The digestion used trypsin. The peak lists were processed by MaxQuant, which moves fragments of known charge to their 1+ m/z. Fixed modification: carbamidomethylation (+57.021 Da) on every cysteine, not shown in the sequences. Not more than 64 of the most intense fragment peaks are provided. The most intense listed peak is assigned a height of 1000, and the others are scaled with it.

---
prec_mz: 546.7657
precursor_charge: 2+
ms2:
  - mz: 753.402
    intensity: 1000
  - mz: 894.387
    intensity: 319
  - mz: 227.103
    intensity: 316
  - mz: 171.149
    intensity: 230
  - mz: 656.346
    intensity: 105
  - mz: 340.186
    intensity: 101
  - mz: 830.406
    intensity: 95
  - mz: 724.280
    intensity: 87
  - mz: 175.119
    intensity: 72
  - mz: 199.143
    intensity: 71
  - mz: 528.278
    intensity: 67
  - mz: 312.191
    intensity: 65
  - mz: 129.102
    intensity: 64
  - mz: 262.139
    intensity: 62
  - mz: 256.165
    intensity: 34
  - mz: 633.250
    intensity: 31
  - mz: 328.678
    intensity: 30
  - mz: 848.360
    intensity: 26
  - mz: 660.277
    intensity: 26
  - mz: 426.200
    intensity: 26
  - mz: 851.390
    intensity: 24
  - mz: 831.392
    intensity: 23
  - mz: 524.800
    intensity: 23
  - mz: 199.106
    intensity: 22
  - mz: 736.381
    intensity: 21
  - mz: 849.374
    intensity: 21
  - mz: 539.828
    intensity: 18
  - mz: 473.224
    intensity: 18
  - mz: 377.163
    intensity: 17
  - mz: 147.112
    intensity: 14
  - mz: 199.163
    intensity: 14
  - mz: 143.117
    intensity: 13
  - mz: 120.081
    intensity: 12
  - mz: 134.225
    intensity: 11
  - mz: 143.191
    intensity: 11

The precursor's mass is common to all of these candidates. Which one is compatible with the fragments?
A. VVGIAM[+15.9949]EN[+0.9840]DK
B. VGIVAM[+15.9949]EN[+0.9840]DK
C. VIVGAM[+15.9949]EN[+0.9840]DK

Pick A, VVGIAM[+15.9949]EN[+0.9840]DK.

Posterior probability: 0.99
Peak assignments:
129.102  y1-H2O
147.112  y1
171.149  a2
199.143  b2
256.165  b3
262.139  y2
377.163  y3
724.280  y6
831.392  b8
894.387  y8